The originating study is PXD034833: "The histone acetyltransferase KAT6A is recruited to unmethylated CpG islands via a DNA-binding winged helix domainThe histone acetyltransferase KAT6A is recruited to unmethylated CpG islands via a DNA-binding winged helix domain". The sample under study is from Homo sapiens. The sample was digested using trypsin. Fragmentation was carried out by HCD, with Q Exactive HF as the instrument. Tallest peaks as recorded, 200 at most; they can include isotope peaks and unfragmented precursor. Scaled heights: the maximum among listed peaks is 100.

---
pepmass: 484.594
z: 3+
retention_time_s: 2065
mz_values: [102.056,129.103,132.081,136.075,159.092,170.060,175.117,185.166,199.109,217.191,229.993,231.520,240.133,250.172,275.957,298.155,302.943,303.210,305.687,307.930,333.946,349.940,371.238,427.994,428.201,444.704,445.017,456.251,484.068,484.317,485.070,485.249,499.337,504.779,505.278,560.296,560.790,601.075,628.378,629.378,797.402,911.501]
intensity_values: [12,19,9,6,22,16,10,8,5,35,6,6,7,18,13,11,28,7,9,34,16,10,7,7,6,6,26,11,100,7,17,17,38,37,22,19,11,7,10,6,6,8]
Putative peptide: WKEPPGEEPVRK, fairly high
Molecular formula: C66H102N18O19
Theoretical neutral mass: 1450.7569 Da
Explained intensity: 39%
Species: Homo sapiens
Neutral mass: 1450.760 Da
Fragment matches: imm. E at 102.06, y1-H2O at 129.10, imm. W at 159.09, y4^2 at 250.17, b2-NH3 at 298.16, y2 at 303.21, y5-H2O^2 at 305.69, y8^2 at 456.25, y4 at 499.34, y9^2 at 504.78, y9^2 iso1 at 505.28, y10-H2O^2 at 560.30, y10-NH3^2 at 560.79, y5 at 628.38, y5 iso1 at 629.38, y8 at 911.50